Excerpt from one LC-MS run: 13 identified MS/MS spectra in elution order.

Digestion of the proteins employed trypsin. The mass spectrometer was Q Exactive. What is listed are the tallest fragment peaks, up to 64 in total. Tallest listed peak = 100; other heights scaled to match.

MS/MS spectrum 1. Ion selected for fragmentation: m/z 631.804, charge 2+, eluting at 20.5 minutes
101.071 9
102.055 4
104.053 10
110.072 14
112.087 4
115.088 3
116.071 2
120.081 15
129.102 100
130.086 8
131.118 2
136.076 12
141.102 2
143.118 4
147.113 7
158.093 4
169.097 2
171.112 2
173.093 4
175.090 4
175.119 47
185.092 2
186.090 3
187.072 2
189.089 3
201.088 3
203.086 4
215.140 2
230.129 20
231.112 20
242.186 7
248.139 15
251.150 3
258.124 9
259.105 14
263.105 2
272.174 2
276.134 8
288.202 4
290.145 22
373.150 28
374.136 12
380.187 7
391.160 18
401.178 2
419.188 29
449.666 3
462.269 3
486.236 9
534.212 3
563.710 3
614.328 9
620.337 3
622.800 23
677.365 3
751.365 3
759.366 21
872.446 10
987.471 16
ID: QFDLKPDEDR
Confidence: almost certain
Backbone bonds with an ion: 7 of 9
Measured neutral mass: 1261.593 Da
Identified fragments: 175.12 [y1], 290.15 [y2], 419.19 [y3], 534.21 [y4], 759.37 [y6], 380.19 [y6^2], 872.45 [y7], 987.47 [y8], 276.13 [b2], 391.16 [b3], 158.09 [y1-17], 401.18 [y3-18], 258.12 [b2-18], 259.11 [b2-17], 373.15 [b3-18], 374.14 [b3-17], 486.24 [b4-18], 614.33 [b5-18], 101.07 [a1], 248.14 [a2], 622.80 [prec-18^2], 242.19 [int(LK)], 263.11 [int(FD)], 102.06 [imm(E)], 112.09 [imm(R-17)], 120.08 [imm(F)]

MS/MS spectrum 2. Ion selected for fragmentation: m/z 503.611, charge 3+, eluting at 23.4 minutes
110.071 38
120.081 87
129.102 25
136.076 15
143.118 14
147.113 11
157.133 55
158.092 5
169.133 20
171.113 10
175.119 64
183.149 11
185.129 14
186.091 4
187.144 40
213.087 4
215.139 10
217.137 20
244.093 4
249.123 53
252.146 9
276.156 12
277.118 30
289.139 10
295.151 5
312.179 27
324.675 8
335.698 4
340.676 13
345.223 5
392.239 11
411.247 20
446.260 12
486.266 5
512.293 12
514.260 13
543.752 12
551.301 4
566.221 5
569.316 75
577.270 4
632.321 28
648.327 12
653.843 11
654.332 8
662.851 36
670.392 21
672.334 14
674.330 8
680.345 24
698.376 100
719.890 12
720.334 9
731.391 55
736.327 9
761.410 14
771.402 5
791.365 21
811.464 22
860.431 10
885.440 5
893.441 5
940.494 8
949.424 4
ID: ALLRDEIEGTVHR
Confidence: almost certain
Backbone bonds with an ion: 8 of 12
Measured neutral mass: 1507.811 Da
Identified fragments: 175.12 [y1], 312.18 [y2], 411.25 [y3], 512.29 [y4], 569.32 [y5], 662.85 [y11^2], 185.13 [b2], 698.38 [b6], 811.46 [b7], 158.09 [y1-17], 295.15 [y2-17], 551.30 [y5-18], 276.16 [y5-18^2], 680.35 [y6-18], 340.68 [y6-18^2], 653.84 [y11-18^2], 654.33 [y11-17^2], 157.13 [a2], 670.39 [a6], 514.26 [int(LRDE)], 110.07 [imm(H)]

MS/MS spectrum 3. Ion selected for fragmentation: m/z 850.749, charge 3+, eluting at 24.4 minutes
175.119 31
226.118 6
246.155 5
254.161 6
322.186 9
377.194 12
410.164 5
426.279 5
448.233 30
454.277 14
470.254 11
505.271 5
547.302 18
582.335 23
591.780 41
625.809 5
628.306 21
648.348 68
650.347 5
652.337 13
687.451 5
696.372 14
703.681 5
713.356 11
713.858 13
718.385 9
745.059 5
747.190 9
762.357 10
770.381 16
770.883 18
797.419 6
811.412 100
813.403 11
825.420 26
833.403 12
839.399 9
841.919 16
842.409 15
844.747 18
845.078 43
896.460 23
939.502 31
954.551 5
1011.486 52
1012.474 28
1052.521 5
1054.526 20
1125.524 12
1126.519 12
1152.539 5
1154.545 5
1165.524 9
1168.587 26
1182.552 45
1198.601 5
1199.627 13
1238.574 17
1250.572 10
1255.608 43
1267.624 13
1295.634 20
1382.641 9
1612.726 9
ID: RPSIQNEADNGLSNDKYTVAMAR
Confidence: almost certain
Backbone bonds with an ion: 20 of 22
Measured neutral mass: 2549.225 Da
Identified fragments: 175.12 [y1], 246.16 [y2], 377.19 [y3], 448.23 [y4], 547.30 [y5], 648.35 [y6], 811.41 [y7], 939.50 [y8], 470.25 [y8^2], 1054.53 [y9], 1168.59 [y10], 1255.61 [y11], 628.31 [y11^2], 713.36 [y13^2], 770.38 [y14^2], 254.16 [b2], 454.28 [b4], 582.34 [b5], 696.37 [b6], 825.42 [b7], 896.46 [b8], 1011.49 [b9], 1125.52 [b10], 1182.55 [b11], 591.78 [b11^2], 1295.63 [b12], 1238.57 [y11-17], 1165.52 [b11-17], 426.28 [a4], 797.42 [a7], 1154.55 [a11], 844.75 [prec-18^3], 845.08 [prec-17^3], 713.86 [y13^2+i], 770.88 [y14^2+i], 1126.52 [b10+i]

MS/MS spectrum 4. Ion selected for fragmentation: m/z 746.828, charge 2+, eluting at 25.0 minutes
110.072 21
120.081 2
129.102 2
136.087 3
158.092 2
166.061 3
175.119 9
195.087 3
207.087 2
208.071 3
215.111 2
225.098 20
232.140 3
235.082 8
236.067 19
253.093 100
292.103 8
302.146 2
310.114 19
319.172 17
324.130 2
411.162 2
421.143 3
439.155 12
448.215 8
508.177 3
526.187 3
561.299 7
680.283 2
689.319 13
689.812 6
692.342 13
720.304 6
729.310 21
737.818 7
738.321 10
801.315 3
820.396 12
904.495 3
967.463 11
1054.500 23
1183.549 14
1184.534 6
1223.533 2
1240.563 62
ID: DHGESFQMLESGR
Confidence: almost certain
Backbone bonds with an ion: 12 of 12
Measured neutral mass: 1491.641 Da
Identified fragments: 175.12 [y1], 232.14 [y2], 319.17 [y3], 448.22 [y4], 561.30 [y5], 692.34 [y6], 820.40 [y7], 967.46 [y8], 1054.50 [y9], 1183.55 [y10], 1240.56 [y11], 689.32 [y12^2], 253.09 [b2], 310.11 [b3], 439.16 [b4], 526.19 [b5], 801.32 [b7], 158.09 [y1-17], 215.11 [y2-17], 302.15 [y3-17], 1223.53 [y11-17], 235.08 [b2-18], 292.10 [b3-18], 421.14 [b4-18], 508.18 [b5-18], 225.10 [a2], 411.16 [a4], 737.82 [prec-18^2], 738.32 [prec-17^2], 195.09 [int(HG)], 324.13 [int(HGE)], 110.07 [imm(H)], 120.08 [imm(F)]

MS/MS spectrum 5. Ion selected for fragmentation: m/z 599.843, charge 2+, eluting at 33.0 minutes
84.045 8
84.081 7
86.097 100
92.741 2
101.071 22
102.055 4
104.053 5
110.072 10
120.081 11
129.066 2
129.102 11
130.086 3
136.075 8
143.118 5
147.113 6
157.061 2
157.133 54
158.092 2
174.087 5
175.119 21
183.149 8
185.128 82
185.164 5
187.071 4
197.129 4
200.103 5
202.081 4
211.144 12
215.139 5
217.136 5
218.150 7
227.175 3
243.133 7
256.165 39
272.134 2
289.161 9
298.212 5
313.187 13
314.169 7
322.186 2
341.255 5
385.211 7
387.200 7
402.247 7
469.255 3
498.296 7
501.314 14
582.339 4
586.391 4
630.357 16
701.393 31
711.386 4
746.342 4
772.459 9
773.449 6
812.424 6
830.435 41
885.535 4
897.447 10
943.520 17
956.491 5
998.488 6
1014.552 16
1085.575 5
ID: LAALEAEVLNR
Confidence: almost certain
Backbone bonds with an ion: 9 of 10
Measured neutral mass: 1197.671 Da
Identified fragments: 175.12 [y1], 289.16 [y2], 402.25 [y3], 501.31 [y4], 630.36 [y5], 701.39 [y6], 830.44 [y7], 943.52 [y8], 1014.55 [y9], 185.13 [b2], 256.17 [b3], 498.30 [b5], 158.09 [y1-17], 272.13 [y2-17], 812.42 [y7-18], 157.13 [a2], 215.14 [int(LE-28)], 243.13 [int(LE)], 314.17 [int(ALE)], 84.05 [imm(E-18)], 86.10 [imm(L/I)], 102.06 [imm(E)]
Probably mixed in: NSTGEELFFR (2+), giving 202.08 [b2], 322.19 [y2], 469.26 [y3], 582.34 [y4], 711.39 [y5], 897.45 [y7], 998.49 [y8]

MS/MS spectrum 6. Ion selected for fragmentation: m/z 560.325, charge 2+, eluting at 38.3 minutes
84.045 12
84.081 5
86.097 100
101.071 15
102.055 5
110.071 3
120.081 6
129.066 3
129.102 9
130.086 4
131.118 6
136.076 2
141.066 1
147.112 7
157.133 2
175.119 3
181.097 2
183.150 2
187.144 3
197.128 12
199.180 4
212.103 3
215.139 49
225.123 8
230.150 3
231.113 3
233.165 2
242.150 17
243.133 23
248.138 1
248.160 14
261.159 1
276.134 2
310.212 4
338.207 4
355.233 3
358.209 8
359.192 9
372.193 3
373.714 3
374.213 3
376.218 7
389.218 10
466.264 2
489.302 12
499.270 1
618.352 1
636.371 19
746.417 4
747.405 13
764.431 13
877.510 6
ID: ELIQFLQTK
Confidence: almost certain
Backbone bonds with an ion: 7 of 8
Measured neutral mass: 1118.635 Da
Identified fragments: 147.11 [y1], 248.16 [y2], 376.22 [y3], 489.30 [y4], 636.37 [y5], 764.43 [y6], 877.51 [y7], 243.13 [b2], 129.10 [y1-18], 130.09 [y1-17], 230.15 [y2-18], 358.21 [y3-18], 359.19 [y3-17], 746.42 [y6-18], 747.41 [y6-17], 373.71 [y6-18^2], 225.12 [b2-18], 338.21 [b3-18], 466.26 [b4-18], 102.06 [a1], 215.14 [a2], 233.17 [int(FL-28)], 242.15 [int(IQ)], 248.14 [int(QF-28)], 261.16 [int(FL)], 276.13 [int(QF)], 355.23 [int(LIQ)], 389.22 [int(IQF)], 84.05 [imm(E-18)], 84.08 [imm(K-17)], 86.10 [imm(L/I)], 101.07 [imm(Q)], 120.08 [imm(F)]

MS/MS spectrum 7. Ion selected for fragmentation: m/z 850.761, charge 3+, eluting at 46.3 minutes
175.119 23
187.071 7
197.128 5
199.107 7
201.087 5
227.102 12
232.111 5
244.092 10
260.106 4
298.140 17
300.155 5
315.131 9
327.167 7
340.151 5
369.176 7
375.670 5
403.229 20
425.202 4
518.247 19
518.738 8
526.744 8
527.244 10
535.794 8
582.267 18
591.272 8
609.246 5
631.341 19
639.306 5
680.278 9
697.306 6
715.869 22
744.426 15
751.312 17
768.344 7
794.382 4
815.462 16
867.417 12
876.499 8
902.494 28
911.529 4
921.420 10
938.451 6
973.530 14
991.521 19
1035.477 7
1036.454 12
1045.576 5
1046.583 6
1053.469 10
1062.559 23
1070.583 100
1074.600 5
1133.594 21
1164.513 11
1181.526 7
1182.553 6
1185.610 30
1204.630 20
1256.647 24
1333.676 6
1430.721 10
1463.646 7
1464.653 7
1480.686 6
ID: QMGATHAAVADQLADPASAILDIDR
Confidence: almost certain
Backbone bonds with an ion: 17 of 24
Measured neutral mass: 2549.261 Da
Identified fragments: 175.12 [y1], 403.23 [y3], 631.34 [y5], 744.43 [y6], 815.46 [y7], 902.49 [y8], 973.53 [y9], 1070.58 [y10], 535.79 [y10^2], 1185.61 [y11], 1256.65 [y12], 260.11 [b2], 697.31 [b7], 768.34 [b8], 867.42 [b9], 938.45 [b10], 1053.47 [b11], 527.24 [b11^2], 1181.53 [b12], 591.27 [b12^2], 1480.69 [b15], 609.25 [b6-17], 680.28 [b7-17], 340.15 [b7-18^2], 751.31 [b8-17], 375.67 [b8-18^2], 425.20 [b9-18^2], 921.42 [b10-17], 1036.45 [b11-17], 1164.51 [b12-17], 582.27 [b12-18^2], 639.31 [b13-17^2], 1463.65 [b15-17], 232.11 [a2], 187.07 [int(AD)], 244.09 [int(DQ)], 300.16 [int(LAD)], 315.13 [int(ADQ)], 327.17 [int(PASA)], 1464.65 [b15-17+i]

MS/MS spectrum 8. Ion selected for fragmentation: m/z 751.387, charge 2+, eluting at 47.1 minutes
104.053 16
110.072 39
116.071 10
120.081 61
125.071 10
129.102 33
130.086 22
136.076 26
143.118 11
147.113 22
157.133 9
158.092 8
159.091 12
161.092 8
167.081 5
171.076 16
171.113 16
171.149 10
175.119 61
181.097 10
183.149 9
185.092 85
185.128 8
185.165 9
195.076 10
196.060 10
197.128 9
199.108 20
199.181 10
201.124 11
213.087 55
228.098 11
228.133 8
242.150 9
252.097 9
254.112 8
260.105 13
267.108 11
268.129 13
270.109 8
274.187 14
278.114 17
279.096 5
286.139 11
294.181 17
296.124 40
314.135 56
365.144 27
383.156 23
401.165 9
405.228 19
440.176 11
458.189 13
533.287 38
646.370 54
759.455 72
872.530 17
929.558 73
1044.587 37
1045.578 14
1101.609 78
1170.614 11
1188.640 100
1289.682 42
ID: DPTSGDGLLLQMVR
Confidence: almost certain
Backbone bonds with an ion: 12 of 13
Measured neutral mass: 1500.759 Da
Identified fragments: 175.12 [y1], 274.19 [y2], 405.23 [y3], 533.29 [y4], 646.37 [y5], 759.46 [y6], 872.53 [y7], 929.56 [y8], 1044.59 [y9], 1101.61 [y10], 1188.64 [y11], 1289.68 [y12], 213.09 [b2], 314.14 [b3], 401.17 [b4], 458.19 [b5], 158.09 [y1-17], 195.08 [b2-18], 296.12 [b3-18], 383.16 [b4-18], 440.18 [b5-18], 185.09 [a2], 286.14 [a3], 143.12 [int(GL-28)], 171.11 [int(GL)], 181.10 [int(PT-18)], 199.11 [int(PT)], 242.15 [int(LQ)], 260.11 [int(QM)], 104.05 [imm(M)]

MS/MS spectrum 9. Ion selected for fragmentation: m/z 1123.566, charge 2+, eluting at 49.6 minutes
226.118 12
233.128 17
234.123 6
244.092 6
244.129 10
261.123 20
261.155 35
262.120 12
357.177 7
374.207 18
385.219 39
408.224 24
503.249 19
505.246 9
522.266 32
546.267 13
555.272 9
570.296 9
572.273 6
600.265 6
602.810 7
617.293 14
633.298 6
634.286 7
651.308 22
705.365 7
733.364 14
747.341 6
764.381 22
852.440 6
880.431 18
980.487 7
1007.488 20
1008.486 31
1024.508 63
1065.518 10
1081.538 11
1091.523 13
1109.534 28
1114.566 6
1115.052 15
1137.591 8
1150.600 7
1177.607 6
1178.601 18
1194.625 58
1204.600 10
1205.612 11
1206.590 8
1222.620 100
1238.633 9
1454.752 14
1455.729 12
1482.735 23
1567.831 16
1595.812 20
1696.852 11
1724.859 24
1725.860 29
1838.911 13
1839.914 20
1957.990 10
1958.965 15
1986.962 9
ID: RLDANYFQTLPYLENFNK
Confidence: almost certain
Backbone bonds with an ion: 12 of 17
Measured neutral mass: 2245.117 Da
Identified fragments: 261.16 [y2], 408.22 [y3], 522.27 [y4], 651.31 [y5], 1024.51 [y8], 1137.59 [y9], 1238.63 [y10], 385.22 [b3], 570.30 [b5], 733.36 [b6], 880.43 [b7], 1008.49 [b8], 1109.53 [b9], 555.27 [b9^2], 1222.62 [b10], 1482.74 [b12], 1595.81 [b13], 1724.86 [b14], 1838.91 [b15], 244.13 [y2-17], 633.30 [y5-18], 634.29 [y5-17], 1007.49 [y8-17], 1091.52 [b9-18], 546.27 [b9-18^2], 1204.60 [b10-18], 602.81 [b10-18^2], 705.37 [a6], 852.44 [a7], 980.49 [a8], 1081.54 [a9], 1194.63 [a10], 1567.83 [a13], 1114.57 [prec-18^2], 1115.05 [prec-17^2], 233.13 [int(PY-28)], 234.12 [int(NF-28)], 244.09 [int(EN)], 261.12 [int(PY)], 262.12 [int(NF)], 357.18 [int(LEN)], 374.21 [int(LPY)], 503.25 [int(PYLE)], 617.29 [int(PYLEN)], 1205.61 [b10-18+i], 1725.86 [b14+i], 1839.91 [b15+i]

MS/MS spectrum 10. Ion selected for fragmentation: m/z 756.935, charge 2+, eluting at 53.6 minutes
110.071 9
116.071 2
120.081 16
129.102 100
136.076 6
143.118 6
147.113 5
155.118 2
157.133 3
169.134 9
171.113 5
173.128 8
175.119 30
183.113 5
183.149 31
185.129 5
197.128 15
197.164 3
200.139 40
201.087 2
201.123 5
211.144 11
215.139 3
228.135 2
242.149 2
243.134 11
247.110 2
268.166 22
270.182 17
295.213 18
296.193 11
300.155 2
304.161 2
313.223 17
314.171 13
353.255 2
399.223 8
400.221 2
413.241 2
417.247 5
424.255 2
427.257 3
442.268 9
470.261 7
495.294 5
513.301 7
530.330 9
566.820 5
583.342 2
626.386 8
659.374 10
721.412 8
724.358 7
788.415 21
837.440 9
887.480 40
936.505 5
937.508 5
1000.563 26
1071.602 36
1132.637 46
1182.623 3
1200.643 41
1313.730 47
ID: AKLEALVEELIER
Confidence: almost certain
Backbone bonds with an ion: 12 of 12
Measured neutral mass: 1511.855 Da
Identified fragments: 175.12 [y1], 304.16 [y2], 417.25 [y3], 530.33 [y4], 659.37 [y5], 788.42 [y6], 887.48 [y7], 1000.56 [y8], 1071.60 [y9], 1200.64 [y10], 1313.73 [y11], 721.41 [y12^2], 200.14 [b2], 313.22 [b3], 442.27 [b4], 513.30 [b5], 626.39 [b6], 400.22 [y3-17], 1182.62 [y10-18], 183.11 [b2-17], 295.21 [b3-18], 296.19 [b3-17], 424.26 [b4-18], 495.29 [b5-18], 157.13 [int(AL-28)], 185.13 [int(AL)], 201.09 [int(EA)], 215.14 [int(LE-28)], 243.13 [int(LE)], 314.17 [int(LEA)], 413.24 [int(EALV)], 427.26 [int(LEAL)]
Probably mixed in: GLPIPVVITVYADR (2+), giving 171.11 [b2], 268.17 [b3], 724.36 [y6], 837.44 [y7], 1132.64 [y10]

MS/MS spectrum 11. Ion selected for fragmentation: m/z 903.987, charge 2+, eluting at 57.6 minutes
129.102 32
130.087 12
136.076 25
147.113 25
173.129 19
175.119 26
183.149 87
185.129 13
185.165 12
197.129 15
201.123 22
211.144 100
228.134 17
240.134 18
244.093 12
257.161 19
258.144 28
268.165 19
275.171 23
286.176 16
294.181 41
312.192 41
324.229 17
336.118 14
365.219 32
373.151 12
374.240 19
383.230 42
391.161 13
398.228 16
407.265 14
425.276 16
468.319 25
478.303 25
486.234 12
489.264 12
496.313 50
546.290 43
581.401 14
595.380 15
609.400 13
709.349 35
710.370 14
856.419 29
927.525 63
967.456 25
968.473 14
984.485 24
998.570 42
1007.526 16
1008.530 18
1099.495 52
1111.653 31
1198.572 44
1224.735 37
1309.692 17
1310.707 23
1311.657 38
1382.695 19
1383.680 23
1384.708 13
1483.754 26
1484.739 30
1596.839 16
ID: LPLTALVDQFYGDVQK
Confidence: almost certain
Backbone bonds with an ion: 14 of 15
Measured neutral mass: 1805.959 Da
Identified fragments: 147.11 [y1], 275.17 [y2], 374.24 [y3], 489.26 [y4], 546.29 [y5], 709.35 [y6], 856.42 [y7], 984.49 [y8], 1099.50 [y9], 1198.57 [y10], 1311.66 [y11], 1382.70 [y12], 1483.75 [y13], 1596.84 [y14], 211.14 [b2], 324.23 [b3], 425.28 [b4], 496.31 [b5], 609.40 [b6], 129.10 [y1-18], 130.09 [y1-17], 257.16 [y2-18], 258.14 [y2-17], 967.46 [y8-17], 407.27 [b4-18], 478.30 [b5-18], 183.15 [a2], 468.32 [a5], 581.40 [a6], 185.13 [int(AL)], 228.13 [int(VQ)], 244.09 [int(DQ)], 268.17 [int(LTA-18)], 286.18 [int(LTA)], 294.18 [int(PLT-18)], 312.19 [int(PLT)], 336.12 [int(YGD)], 383.23 [int(PLTA)], 391.16 [int(DQF)], 595.38 [int(PLTALV)], 136.08 [imm(Y)]

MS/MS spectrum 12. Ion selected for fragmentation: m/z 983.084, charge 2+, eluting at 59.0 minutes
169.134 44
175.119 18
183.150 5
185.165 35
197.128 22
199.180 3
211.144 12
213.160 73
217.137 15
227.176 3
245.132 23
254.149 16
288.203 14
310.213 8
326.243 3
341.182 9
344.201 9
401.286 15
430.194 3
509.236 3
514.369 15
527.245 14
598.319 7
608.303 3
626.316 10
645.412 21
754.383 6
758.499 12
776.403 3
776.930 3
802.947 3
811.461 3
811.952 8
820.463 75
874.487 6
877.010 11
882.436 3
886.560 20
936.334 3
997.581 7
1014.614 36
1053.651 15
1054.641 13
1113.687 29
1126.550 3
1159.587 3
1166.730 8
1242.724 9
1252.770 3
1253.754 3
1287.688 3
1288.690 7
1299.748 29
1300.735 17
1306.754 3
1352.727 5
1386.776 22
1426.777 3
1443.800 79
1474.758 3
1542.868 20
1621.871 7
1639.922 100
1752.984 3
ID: LVIPVGSGEVQQLMLIIR
Confidence: almost certain
Backbone bonds with an ion: 16 of 17
Measured neutral mass: 1964.153 Da
Identified fragments: 175.12 [y1], 288.20 [y2], 401.29 [y3], 514.37 [y4], 645.41 [y5], 758.50 [y6], 886.56 [y7], 1014.61 [y8], 1113.69 [y9], 1242.72 [y10], 1299.75 [y11], 1386.78 [y12], 1443.80 [y13], 1542.87 [y14], 1639.92 [y15], 820.46 [y15^2], 877.01 [y16^2], 213.16 [b2], 326.24 [b3], 997.58 [y8-17], 1426.78 [y13-17], 811.46 [y15-18^2], 811.95 [y15-17^2], 185.17 [a2], 169.13 [int(PV-28)], 183.15 [int(IP-28)], 197.13 [int(PV)], 199.18 [int(LI-28)], 211.14 [int(IP)], 217.14 [int(LM-28)], 227.18 [int(LI)], 245.13 [int(LM)], 254.15 [int(PVG)], 310.21 [int(VIP)], 341.18 [int(PVGS)], 527.25 [int(PVGSGE)]

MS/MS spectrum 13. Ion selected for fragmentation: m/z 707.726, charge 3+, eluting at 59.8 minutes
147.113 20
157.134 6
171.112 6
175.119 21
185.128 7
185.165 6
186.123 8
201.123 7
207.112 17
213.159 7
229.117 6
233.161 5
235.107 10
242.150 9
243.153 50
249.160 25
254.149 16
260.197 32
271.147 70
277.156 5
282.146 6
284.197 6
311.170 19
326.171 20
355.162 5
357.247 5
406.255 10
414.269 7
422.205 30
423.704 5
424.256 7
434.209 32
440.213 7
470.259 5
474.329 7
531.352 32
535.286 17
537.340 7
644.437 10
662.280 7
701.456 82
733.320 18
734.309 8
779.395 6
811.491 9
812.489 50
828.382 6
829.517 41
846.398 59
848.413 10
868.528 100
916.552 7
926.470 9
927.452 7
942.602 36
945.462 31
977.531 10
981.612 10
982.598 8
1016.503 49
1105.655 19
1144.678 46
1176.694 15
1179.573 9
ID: GKTEMDALVAYLQGLGTIIK
Confidence: almost certain
Backbone bonds with an ion: 14 of 19
Measured neutral mass: 2120.156 Da
Identified fragments: 147.11 [y1], 260.20 [y2], 474.33 [y4], 531.35 [y5], 644.44 [y6], 701.46 [y7], 829.52 [y8], 942.60 [y9], 1105.66 [y10], 1176.69 [y11], 186.12 [b2], 662.28 [b6], 733.32 [b7], 846.40 [b8], 423.70 [b8^2], 945.46 [b9], 1016.50 [b10], 1179.57 [b11], 811.49 [y8-18], 812.49 [y8-17], 406.26 [y8-18^2], 828.38 [b8-18], 927.45 [b9-18], 157.13 [int(AL-28)], 171.11 [int(VA)], 185.13 [int(AL)], 185.17 [int(LV-28)], 207.11 [int(AY-28)], 213.16 [int(LV)], 235.11 [int(AY)], 242.15 [int(LQ)], 249.16 [int(YL-28)], 277.16 [int(YL)], 284.20 [int(ALV)]